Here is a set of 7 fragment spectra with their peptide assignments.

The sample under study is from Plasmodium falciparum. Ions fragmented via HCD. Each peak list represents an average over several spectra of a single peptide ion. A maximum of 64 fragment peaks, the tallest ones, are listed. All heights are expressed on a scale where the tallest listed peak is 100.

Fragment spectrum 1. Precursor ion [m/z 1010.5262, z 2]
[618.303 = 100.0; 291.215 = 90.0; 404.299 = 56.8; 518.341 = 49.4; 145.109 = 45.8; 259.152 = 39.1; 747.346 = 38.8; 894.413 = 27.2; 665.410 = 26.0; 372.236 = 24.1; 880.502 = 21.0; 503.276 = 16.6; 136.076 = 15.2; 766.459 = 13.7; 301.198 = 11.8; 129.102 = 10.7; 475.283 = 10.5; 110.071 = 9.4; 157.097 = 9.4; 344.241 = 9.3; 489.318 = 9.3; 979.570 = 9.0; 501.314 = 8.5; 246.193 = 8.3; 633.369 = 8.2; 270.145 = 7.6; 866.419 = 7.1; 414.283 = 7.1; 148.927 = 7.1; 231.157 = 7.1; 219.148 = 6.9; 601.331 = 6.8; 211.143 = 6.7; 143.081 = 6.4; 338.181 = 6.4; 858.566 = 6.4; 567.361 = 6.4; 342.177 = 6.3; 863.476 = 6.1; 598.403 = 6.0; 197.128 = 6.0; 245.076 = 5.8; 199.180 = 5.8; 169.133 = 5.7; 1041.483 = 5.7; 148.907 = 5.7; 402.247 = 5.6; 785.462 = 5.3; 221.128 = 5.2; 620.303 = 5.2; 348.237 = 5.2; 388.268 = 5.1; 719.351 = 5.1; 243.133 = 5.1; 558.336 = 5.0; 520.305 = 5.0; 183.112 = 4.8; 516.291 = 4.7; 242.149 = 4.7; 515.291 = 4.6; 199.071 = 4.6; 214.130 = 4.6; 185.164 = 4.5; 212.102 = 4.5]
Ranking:
#1 (+144.10)-NIMDEFFVNTFNIK(+144.10) 0.99
Molecular formula: C88[13C]6H142N20[15N]2O25S; Backbone bonds with an ion: 13 of 13
Annotation:
291.215  y1 +K(+144.10)
404.299  y2 +I
518.341  y3 +N
665.410  y4 +F
766.459  y5 +T
880.502  y6 +N
979.570  y7 +V
259.152  b1 +(+144.10)-N
372.236  b2 +I
503.276  b3 +M
618.303  b4 +D
747.346  b5 +E
894.413  b6 +F
1041.483  b7 +F
501.314  y3-NH3
863.476  y6-NH3
231.157  a1
344.241  a2
475.283  a3
719.351  a5
866.419  a6
245.076  int DE
145.109  tag ion

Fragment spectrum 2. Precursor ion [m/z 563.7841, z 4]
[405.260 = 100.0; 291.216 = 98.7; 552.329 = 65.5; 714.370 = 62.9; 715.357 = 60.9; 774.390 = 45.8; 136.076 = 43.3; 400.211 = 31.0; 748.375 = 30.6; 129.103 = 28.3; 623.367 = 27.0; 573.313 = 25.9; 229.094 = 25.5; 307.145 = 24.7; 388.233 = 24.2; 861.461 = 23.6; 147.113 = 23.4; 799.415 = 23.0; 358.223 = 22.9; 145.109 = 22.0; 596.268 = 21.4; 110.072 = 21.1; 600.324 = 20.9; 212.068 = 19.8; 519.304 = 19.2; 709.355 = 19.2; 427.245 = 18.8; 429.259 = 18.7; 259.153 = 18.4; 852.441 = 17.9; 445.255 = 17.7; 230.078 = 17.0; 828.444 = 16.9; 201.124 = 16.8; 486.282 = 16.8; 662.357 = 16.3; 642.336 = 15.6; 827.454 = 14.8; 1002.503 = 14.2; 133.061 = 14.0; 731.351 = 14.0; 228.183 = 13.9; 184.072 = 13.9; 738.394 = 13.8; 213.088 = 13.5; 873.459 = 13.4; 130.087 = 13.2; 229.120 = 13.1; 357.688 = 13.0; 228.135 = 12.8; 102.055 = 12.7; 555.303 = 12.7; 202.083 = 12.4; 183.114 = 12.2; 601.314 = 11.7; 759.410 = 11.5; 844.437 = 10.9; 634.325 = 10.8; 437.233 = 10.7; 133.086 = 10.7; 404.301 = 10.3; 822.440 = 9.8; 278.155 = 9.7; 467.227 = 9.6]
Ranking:
#1 (+144.10)-NVSQSNVEVNNANDAFNK(+144.10) 0.99
Molecular formula: C88[13C]6H150N28[15N]2O34; Backbone bonds with an ion: 13 of 17
Annotation:
291.216  y1 +K(+144.10)
405.260  y2 +N
552.329  y3 +F
623.367  y4 +A
738.394  y5 +D
852.441  y6 +N
259.153  b1 +(+144.10)-N
358.223  b2 +V
445.255  b3 +S
573.313  b4 +Q
774.390  b6 +SN
873.459  b7 +V
1002.503  b8 +E
388.233  y2-NH3
427.245  b3-H2O
555.303  b4-H2O
642.336  b5-H2O
102.055  imm. E
145.109  tag ion

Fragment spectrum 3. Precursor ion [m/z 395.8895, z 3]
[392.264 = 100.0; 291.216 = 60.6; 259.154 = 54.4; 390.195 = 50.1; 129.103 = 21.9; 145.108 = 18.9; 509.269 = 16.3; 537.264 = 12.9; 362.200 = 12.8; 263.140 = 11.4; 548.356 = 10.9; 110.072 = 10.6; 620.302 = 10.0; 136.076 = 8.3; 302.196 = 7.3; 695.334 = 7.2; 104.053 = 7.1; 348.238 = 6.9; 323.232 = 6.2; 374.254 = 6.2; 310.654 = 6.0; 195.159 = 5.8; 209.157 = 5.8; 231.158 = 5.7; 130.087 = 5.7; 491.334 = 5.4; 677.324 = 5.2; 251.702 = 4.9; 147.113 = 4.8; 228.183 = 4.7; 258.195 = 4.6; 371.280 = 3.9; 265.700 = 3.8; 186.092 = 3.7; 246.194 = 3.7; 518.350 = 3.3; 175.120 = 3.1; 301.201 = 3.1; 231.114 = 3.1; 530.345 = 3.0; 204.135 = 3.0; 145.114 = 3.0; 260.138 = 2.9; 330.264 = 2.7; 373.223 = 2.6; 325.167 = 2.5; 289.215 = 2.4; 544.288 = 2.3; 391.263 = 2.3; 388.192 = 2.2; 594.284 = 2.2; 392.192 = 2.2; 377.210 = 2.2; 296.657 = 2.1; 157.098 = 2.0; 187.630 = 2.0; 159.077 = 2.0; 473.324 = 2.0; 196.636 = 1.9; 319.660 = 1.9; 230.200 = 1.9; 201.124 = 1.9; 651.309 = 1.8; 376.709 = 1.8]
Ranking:
#1 (+144.10)-NMFTGVTK(+144.10) 0.99
Molecular formula: C47[13C]6H88N12[15N]2O14S; Backbone bonds with an ion: 7 of 7
Annotation:
291.216  y1 +K(+144.10)
392.264  y2 +T
196.636  y2²⁺
491.334  y3 +V
548.356  y4 +G
259.154  b1 +(+144.10)-N
390.195  b2 +M
537.264  b3 +F
695.334  b5 +TG
374.254  y2-H2O
187.630  y2-H2O²⁺
473.324  y3-H2O
530.345  y4-H2O
620.302  b4-H2O
677.324  b5-H2O
231.158  a1
362.200  a2
509.269  a3
129.103  int GV-CO
157.098  int GV
159.077  int TG
201.124  int VT
104.053  imm. M
145.108  tag ion

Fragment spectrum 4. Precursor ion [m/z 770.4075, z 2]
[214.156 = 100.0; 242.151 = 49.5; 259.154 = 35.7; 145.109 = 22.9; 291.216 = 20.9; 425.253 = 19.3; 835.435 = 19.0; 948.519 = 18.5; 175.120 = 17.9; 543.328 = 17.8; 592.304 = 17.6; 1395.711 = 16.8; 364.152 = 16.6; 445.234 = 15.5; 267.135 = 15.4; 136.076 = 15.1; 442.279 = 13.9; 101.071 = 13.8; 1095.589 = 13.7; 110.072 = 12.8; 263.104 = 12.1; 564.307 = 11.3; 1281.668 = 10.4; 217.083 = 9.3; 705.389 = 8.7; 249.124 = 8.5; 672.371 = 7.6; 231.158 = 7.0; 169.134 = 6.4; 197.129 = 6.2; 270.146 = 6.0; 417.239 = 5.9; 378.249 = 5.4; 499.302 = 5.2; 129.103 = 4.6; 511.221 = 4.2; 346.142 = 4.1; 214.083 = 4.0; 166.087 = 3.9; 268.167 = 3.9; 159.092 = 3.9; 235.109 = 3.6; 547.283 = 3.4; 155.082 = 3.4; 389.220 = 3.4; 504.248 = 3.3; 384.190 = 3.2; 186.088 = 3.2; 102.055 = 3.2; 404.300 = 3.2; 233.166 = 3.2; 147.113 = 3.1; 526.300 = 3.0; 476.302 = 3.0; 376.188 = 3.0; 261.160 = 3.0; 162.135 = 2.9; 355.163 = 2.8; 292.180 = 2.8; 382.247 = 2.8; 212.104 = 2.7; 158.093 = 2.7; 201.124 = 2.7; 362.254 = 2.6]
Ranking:
#1 (+144.10)-NWFLYETPGIR 0.99
Molecular formula: C71[13C]3H106N17[15N]O18; Backbone bonds with an ion: 8 of 10
Annotation:
175.120  y1 +R
442.279  y4 +PGI
543.328  y5 +T
672.371  y6 +E
835.435  y7 +Y
948.519  y8 +L
1095.589  y9 +F
1281.668  y10 +W
259.154  b1 +(+144.10)-N
445.234  b2 +W
592.304  b3 +F
705.389  b4 +L
158.093  y1-NH3
425.253  y4-NH3
526.300  y5-NH3
231.158  a1
417.239  a2
564.307  a3
268.167  int PGI
102.055  imm. E
136.076  imm. Y
159.092  imm. W
145.109  tag ion

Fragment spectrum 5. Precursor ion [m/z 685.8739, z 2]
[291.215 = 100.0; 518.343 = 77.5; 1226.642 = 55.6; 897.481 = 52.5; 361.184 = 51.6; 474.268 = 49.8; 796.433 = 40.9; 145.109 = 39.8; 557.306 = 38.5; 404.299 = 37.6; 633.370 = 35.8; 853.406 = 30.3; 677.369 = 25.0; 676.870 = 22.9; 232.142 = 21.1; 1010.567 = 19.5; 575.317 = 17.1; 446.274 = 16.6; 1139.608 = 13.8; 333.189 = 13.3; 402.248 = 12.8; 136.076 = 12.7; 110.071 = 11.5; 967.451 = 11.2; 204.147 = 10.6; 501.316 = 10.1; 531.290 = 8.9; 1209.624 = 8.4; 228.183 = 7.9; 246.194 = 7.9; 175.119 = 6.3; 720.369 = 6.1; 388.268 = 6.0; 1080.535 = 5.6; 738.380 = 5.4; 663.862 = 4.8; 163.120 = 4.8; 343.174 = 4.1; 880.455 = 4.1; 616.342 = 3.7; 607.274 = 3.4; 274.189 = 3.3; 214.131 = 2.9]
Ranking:
#1 (+144.10)-SELTYDNLK(+144.10) 0.99
Molecular formula: C55[13C]6H99N13[15N]2O20; Backbone bonds with an ion: 8 of 8
Annotation:
291.215  y1 +K(+144.10)
404.299  y2 +L
518.343  y3 +N
633.370  y4 +D
796.433  y5 +Y
897.481  y6 +T
1010.567  y7 +L
1139.608  y8 +E
232.142  b1 +(+144.10)-S
361.184  b2 +E
474.268  b3 +L
575.317  b4 +T
738.380  b5 +Y
853.406  b6 +D
967.451  b7 +N
1080.535  b8 +L
274.189  y1-NH3
501.316  y3-NH3
616.342  y4-NH3
880.455  y6-NH3
343.174  b2-H2O
557.306  b4-H2O
720.369  b5-H2O
204.147  a1
333.189  a2
446.274  a3
676.870  precursor-H2O²⁺
136.076  imm. Y
145.109  tag ion
677.369  precursor-H2O²⁺ M+1

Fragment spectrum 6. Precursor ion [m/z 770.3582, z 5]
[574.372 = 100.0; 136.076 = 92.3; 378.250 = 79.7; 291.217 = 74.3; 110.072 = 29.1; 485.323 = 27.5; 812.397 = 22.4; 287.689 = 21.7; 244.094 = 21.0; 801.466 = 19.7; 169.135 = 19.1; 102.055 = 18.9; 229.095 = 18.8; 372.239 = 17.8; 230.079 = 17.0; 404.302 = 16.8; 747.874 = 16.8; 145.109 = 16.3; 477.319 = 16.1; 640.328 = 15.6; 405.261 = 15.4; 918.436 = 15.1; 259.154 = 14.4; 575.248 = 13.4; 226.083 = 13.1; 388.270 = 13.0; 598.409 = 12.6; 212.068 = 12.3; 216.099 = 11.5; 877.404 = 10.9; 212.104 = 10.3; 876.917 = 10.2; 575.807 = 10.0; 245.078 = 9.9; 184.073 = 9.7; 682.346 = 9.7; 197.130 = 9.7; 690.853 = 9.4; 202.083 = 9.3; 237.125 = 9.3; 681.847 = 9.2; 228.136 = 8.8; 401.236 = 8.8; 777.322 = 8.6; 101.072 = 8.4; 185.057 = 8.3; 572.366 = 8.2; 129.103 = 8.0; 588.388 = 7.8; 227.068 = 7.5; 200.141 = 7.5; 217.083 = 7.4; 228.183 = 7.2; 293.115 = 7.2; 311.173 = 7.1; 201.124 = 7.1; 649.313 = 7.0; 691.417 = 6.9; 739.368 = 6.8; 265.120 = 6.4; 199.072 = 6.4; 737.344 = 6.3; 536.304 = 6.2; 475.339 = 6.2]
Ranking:
#1 (+144.10)-NILIGDHENETNEETYEDENELDNNGQPVSK(+144.10) 0.90
Molecular formula: C154[13C]6H247N43[15N]2O65; Backbone bonds with an ion: 14 of 30
Annotation:
291.217  y1 +K(+144.10)
378.250  y2 +S
477.319  y3 +V
574.372  y4 +P
287.689  y4²⁺
259.154  b1 +(+144.10)-N
372.239  b2 +I
485.323  b3 +L
598.409  b4 +I
575.807  b9²⁺
640.328  b10²⁺ +E
690.853  b11²⁺ +T
747.874  b12²⁺ +N
812.397  b13²⁺ +E
876.917  b14²⁺ +E
681.847  b11-H2O²⁺
739.368  b12-NH3²⁺
918.436  b15-H2O²⁺
169.135  int PV-CO
197.130  int PV
202.083  int DN-CO
216.099  int TN
217.083  int ED-CO
226.083  int EN-H2O
227.068  int ED-H2O
229.095  int NN
230.079  int DN
237.125  int TY-CO
244.094  int EN
245.078  int ED
265.120  int TY
293.115  int YE
101.072  imm. Q
102.055  imm. E
110.072  imm. H
136.076  imm. Y
145.109  tag ion
682.346  b11-H2O²⁺ M+1
877.404  b14²⁺ M+1

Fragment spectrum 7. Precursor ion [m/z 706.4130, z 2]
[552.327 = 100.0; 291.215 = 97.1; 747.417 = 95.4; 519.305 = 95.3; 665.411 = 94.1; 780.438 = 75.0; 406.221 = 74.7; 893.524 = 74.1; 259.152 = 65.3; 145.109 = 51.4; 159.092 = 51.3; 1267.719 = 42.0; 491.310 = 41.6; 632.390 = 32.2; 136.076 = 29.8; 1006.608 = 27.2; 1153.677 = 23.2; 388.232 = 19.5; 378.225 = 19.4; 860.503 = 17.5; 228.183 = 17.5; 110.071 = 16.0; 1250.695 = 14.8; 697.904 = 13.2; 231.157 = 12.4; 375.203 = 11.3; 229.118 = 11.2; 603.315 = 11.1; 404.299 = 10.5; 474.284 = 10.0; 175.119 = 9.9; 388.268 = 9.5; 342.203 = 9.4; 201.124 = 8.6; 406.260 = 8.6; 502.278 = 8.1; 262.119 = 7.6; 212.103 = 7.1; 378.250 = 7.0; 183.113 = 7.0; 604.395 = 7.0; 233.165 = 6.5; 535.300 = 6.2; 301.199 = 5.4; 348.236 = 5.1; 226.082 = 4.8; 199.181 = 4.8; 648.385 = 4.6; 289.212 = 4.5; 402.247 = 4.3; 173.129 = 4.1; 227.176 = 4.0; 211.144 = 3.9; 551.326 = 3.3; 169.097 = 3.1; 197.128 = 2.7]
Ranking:
#1 (+144.10)-NFLLDIFNK(+144.10) 0.99
Molecular formula: C62[13C]6H106N14[15N]2O16; Backbone bonds with an ion: 7 of 8
Annotation:
291.215  y1 +K(+144.10)
552.327  y3 +FN
665.411  y4 +I
780.438  y5 +D
893.524  y6 +L
1006.608  y7 +L
1153.677  y8 +F
259.152  b1 +(+144.10)-N
406.221  b2 +F
519.305  b3 +L
632.390  b4 +L
747.417  b5 +D
860.503  b6 +I
388.232  y2-NH3
535.300  y3-NH3
648.385  y4-NH3
502.278  b3-NH3
231.157  a1
378.225  a2
491.310  a3
604.395  a4
697.904  precursor-NH3²⁺
199.181  int LL-CO
201.124  int LD-CO
227.176  int LL
229.118  int LD
262.119  int FN
342.203  int LLD
375.203  int IFN
145.109  tag ion